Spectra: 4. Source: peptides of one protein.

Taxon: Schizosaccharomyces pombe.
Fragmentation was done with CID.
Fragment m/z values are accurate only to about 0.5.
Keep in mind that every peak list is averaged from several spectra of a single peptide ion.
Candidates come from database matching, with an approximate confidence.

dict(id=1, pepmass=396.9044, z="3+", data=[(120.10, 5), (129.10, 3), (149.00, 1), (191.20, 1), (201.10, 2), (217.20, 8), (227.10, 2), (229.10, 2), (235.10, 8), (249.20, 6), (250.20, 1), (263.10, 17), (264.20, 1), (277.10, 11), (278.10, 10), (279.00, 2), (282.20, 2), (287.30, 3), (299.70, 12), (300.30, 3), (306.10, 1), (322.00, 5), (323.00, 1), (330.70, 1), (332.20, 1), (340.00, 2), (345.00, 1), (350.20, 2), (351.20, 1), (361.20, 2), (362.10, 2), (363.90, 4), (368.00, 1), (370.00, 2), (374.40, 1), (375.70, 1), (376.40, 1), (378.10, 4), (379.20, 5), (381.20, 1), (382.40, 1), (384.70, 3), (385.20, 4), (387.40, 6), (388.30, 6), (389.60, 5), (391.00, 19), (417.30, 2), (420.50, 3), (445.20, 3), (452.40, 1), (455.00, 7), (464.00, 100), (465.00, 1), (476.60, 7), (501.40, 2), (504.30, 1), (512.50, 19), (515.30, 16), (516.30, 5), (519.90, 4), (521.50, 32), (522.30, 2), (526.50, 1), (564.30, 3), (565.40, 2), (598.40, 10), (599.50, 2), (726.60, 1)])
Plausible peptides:
- FDSIKPLLQK (prob. 0.99)
Matched peaks: 464.00 is y8++, 521.50 is y9++, 512.50 is y9-H2O++, 391.00 is prec-H2O+++, 263.10 is b2, 299.70 is y5++, 598.40 is y5, 235.10 is a2, 388.30 is y3, 363.90 is y6++, 445.20 is b4-H2O, 420.50 is y7++, 599.50 is y5 isotope

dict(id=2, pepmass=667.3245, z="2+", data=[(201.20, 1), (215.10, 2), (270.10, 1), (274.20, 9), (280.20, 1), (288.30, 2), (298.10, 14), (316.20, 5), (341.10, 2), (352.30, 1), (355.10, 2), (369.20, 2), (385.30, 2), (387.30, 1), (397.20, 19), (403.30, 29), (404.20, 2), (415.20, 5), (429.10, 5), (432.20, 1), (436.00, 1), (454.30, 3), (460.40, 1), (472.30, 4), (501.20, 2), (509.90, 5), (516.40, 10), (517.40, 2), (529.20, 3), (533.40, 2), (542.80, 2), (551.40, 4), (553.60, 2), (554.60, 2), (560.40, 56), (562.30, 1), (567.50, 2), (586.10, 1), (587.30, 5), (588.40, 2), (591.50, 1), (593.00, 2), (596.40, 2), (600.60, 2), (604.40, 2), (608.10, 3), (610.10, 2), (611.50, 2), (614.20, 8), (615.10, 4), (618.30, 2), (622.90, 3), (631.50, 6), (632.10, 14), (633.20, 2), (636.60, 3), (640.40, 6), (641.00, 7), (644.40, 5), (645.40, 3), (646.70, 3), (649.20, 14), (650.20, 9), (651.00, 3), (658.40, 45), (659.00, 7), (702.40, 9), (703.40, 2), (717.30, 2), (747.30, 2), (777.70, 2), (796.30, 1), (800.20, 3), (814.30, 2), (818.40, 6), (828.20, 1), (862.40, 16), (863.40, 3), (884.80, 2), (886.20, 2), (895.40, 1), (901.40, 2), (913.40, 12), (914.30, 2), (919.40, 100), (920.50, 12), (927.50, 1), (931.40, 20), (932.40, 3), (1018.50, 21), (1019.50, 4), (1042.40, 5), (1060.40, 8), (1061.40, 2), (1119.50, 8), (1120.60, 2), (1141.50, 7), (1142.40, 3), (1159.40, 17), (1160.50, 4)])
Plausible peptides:
- DVTVGC[Carbamidomethyl]DAIEVR (prob. 0.99)
Matched peaks: 919.40 is y8, 560.40 is y10++, 658.40 is prec-H2O++, 403.30 is y3, 1018.50 is y9, 931.40 is b9, 397.20 is b4-H2O, 1159.40 is b11, 862.40 is y7, 298.10 is b3-H2O, 920.50 is y8 isotope, 913.40 is b9-H2O, 516.40 is y4, 702.40 is y6, 274.20 is y2, 1119.50 is y10, 614.20 is b6-H2O, 1060.40 is b10, 1141.50 is b11-H2O, 818.40 is b8, 587.30 is y5, 316.20 is b3, 509.90 is y9++, 415.20 is b4, 1042.40 is b10-H2O, 615.10 is b6-H2O isotope, 472.30 is b5, 1160.50 is b11 isotope, 1019.50 is y9 isotope, 932.40 is b9 isotope, 454.30 is b5-H2O, 1142.40 is b11-H2O isotope, 863.40 is y7 isotope, 404.20 is y3 isotope, 517.40 is y4 isotope, 914.30 is b9-H2O isotope, 901.40 is y8-H2O, 588.40 is y5 isotope, 703.40 is y6 isotope, 1120.60 is y10 isotope, 1061.40 is b10 isotope

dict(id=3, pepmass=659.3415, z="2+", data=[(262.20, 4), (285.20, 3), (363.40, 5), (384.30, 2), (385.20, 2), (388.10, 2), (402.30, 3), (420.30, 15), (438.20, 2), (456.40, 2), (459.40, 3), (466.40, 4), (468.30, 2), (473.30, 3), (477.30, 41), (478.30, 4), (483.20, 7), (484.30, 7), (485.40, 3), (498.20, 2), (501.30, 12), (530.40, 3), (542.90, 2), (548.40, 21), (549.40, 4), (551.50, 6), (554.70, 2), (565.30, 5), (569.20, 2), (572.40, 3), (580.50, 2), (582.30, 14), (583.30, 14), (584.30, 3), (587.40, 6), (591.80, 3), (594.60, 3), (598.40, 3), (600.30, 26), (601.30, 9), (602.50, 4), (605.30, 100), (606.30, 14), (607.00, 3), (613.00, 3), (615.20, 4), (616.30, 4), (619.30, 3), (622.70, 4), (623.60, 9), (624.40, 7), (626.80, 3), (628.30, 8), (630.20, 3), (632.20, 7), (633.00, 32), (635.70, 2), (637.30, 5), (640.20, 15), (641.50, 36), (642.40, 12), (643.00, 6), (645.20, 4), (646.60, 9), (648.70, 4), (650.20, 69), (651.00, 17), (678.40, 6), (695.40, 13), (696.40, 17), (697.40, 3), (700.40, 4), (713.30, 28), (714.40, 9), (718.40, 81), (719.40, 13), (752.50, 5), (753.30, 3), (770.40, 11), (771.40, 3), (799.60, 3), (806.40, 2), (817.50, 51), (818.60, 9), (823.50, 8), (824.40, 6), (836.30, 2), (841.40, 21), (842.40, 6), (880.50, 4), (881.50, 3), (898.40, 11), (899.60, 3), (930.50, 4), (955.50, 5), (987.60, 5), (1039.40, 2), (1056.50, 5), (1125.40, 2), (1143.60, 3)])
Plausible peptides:
- DTNGLVIGAGGTSR (prob. 0.99)
Matched peaks: 605.30 is y7, 718.40 is y8, 650.20 is prec-H2O++, 817.50 is y9, 477.30 is y5, 713.30 is b7, 600.30 is b6, 548.40 is y6, 841.40 is b9, 696.40 is b7-NH3, 420.30 is y4, 583.30 is b6-NH3, 606.30 is y7 isotope, 582.30 is b6-H2O, 695.40 is b7-H2O, 719.40 is y8 isotope, 501.30 is b5, 898.40 is b10, 770.40 is b8, 818.60 is y9 isotope, 601.30 is b6 isotope, 714.40 is b7 isotope, 823.50 is b9-H2O, 484.30 is b5-NH3, 483.20 is b5-H2O, 842.40 is b9 isotope, 987.60 is y11, 1056.50 is b12, 955.50 is b11, 752.50 is b8-H2O, 880.50 is b10-H2O, 549.40 is y6 isotope, 478.30 is y5 isotope, 700.40 is y8-H2O, 930.50 is y10, 262.20 is y2, 584.30 is b6-NH3 isotope, 1143.60 is b13, 473.30 is a5, 771.40 is b8 isotope, 899.60 is b10 isotope, 697.40 is b7-NH3 isotope, 485.40 is b5-NH3 isotope, 572.40 is a6, 388.10 is b4

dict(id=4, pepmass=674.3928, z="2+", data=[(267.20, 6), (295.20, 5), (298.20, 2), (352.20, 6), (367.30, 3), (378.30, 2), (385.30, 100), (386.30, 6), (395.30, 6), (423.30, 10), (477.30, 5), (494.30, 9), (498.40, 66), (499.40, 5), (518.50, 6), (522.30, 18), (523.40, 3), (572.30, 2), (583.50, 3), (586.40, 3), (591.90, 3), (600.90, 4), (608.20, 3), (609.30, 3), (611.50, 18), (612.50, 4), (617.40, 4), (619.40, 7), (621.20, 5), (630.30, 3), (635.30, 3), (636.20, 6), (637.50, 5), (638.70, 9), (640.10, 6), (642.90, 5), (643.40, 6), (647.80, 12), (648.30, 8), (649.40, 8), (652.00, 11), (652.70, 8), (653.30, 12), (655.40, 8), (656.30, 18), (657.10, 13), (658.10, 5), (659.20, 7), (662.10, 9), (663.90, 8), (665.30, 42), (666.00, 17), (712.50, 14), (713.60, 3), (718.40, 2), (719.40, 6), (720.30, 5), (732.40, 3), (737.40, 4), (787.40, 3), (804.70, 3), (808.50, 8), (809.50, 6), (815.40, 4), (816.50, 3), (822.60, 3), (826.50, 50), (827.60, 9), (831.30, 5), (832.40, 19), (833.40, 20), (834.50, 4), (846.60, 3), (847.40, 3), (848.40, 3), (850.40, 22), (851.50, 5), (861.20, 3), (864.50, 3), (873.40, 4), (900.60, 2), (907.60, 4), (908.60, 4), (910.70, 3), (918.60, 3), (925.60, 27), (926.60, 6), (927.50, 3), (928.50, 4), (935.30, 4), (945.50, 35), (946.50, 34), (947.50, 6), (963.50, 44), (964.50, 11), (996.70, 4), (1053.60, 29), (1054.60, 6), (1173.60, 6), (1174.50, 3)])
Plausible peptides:
- FFGAVNTIIPIR (prob. 0.99)
Matched peaks: 385.30 is y3, 498.40 is y4, 826.50 is y7, 963.50 is b9, 665.30 is prec-H2O++, 945.50 is b9-H2O, 1053.60 is y10, 925.60 is y8, 850.40 is b8, 833.40 is b8-NH3, 832.40 is b8-H2O, 611.50 is y5, 522.30 is b5, 712.50 is y6, 964.50 is b9 isotope, 423.30 is b4, 827.60 is y7 isotope, 494.30 is a5, 808.50 is y7-H2O, 619.40 is b6-NH3, 267.20 is a2, 1054.60 is y10 isotope, 352.20 is b3, 719.40 is b7-H2O, 926.60 is y8 isotope, 1173.60 is b11, 386.30 is y3 isotope, 395.30 is a4, 295.20 is b2, 851.50 is b8 isotope, 499.40 is y4 isotope, 908.60 is y8-NH3, 834.50 is b8-NH3 isotope, 737.40 is b7, 907.60 is y8-H2O, 996.70 is y9, 612.50 is y5 isotope, 713.60 is y6 isotope, 367.30 is y3-H2O, 523.40 is b5 isotope, 1174.50 is b11 isotope

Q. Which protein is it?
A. Pentafunctional AROM polypeptide (aro1, Q9P7R0).